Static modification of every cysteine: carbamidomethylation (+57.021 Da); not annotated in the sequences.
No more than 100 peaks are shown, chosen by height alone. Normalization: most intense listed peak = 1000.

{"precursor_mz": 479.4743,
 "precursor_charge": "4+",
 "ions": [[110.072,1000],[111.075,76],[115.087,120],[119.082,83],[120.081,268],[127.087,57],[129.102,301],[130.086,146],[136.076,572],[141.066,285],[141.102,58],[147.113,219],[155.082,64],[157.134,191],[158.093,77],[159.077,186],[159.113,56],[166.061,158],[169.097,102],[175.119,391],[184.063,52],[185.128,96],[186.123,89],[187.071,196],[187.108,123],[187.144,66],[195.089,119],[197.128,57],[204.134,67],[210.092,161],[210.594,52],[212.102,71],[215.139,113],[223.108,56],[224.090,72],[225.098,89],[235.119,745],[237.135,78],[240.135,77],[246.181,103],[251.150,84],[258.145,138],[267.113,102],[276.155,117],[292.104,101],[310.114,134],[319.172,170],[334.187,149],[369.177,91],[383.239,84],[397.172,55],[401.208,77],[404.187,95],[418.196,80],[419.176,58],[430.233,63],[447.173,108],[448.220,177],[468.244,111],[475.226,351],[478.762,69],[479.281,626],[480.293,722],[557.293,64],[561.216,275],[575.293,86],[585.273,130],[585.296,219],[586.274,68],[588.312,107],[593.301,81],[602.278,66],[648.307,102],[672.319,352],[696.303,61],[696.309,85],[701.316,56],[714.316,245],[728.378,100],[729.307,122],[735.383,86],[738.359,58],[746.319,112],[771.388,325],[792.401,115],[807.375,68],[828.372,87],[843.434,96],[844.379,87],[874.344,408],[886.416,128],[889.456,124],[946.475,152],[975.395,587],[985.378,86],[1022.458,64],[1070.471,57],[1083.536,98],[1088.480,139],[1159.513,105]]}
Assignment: LPHSASYALTCEHESGR [high, 99%]
Mods: only the fixed ones | Theoretical neutral mass: 1913.8690 Da | Cleavages seen: 10 of 16 | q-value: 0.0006 | Observed mass: 1913.868 Da | Order not shown by the fragments: L1-S6, S15-G16
Matched peaks: 175.12 y1, 319.17 y3, 448.22 y4, 585.27 y5, 714.32 y6, 874.34 y7, 975.40 y8, 1088.48 y9, 1159.51 y10, 593.30 b6, 158.09 y1-17, 696.30 y6-18, 1070.47 y9-18, 575.29 b6-18, 738.36 b7-18, 110.07 imm. H, 136.08 imm. Y, 111.08 imm. H iso1, 586.27 y5 iso1

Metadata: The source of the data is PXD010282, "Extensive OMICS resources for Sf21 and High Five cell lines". Species in the dataset: Spodoptera frugiperda and Trichoplusia ni. Experimental condition: strain: Sf21; material: cells; extract: tryptic peptides, high pH reversed-phase prefractionated; method: MaxQuant Andromeda peak list, HCD FTMS. Proteins were proteolysed with trypsin. These are deconvoluted peaks, so an ion of higher charge, the precursor included, can appear at its 1+ m/z.